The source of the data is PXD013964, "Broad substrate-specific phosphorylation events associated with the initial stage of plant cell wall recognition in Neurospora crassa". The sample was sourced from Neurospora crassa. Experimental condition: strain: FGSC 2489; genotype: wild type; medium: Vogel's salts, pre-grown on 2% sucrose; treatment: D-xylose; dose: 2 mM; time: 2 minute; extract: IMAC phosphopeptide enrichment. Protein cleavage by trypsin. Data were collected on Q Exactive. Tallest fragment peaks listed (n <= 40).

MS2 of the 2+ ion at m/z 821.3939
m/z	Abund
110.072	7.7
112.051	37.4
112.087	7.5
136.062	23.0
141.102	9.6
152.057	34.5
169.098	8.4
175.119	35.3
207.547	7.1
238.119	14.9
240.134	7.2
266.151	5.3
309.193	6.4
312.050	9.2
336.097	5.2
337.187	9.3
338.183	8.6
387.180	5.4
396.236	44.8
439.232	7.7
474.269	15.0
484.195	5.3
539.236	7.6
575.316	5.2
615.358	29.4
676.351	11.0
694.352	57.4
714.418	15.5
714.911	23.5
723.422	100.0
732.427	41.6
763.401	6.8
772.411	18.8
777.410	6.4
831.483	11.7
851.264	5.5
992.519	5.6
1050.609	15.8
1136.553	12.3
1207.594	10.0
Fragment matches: 175.119 (y1), 615.358 (y6), 1050.609 (y11-H3PO4), 694.352 (y14-H3PO4²⁺), 396.236 (b4-H3PO4), 772.411 (precursor-H3PO4²⁺), 336.097 (int(AS[+79.9663]P)), 112.087 (imm(R-NH3))
Likeliest peptide: RVAS[+79.9663]PAVVS[+79.9663]PGTGKR (highly likely)
Modified residues: phosphorylation on S4 and phosphorylation on S9
Chemical formula: C63H114N22O25P2
Calculated mass: 1640.7801 Da
Precursor error: -4.2 ppm
Intensity explained: 31%
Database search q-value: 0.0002
Source protein: Uncharacterized protein (NCU07192, Q1K5V2)
Position in protein: 817-831
Organism: Neurospora crassa
Precursor neutral mass: 1640.773 Da